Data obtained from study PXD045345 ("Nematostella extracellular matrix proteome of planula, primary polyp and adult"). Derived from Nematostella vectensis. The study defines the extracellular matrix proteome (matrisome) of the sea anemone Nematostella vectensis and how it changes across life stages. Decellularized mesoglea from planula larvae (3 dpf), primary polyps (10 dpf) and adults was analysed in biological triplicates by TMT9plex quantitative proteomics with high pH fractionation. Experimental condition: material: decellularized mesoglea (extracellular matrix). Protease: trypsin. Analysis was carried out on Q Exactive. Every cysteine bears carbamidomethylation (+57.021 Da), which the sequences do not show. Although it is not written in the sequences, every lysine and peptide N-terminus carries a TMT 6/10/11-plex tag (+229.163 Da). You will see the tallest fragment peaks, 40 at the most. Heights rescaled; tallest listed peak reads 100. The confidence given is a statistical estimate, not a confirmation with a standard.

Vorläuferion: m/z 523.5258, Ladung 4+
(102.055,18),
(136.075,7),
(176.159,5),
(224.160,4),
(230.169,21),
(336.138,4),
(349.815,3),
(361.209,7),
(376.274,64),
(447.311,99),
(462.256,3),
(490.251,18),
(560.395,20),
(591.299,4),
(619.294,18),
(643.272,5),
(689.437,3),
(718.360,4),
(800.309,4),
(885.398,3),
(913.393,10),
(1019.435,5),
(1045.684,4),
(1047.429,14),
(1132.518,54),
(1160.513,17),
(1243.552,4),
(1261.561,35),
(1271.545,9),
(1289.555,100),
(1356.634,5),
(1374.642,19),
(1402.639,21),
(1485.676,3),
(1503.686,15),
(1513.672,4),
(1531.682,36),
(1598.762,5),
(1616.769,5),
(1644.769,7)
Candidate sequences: unidentified
Neutral mass: 2090.074 Da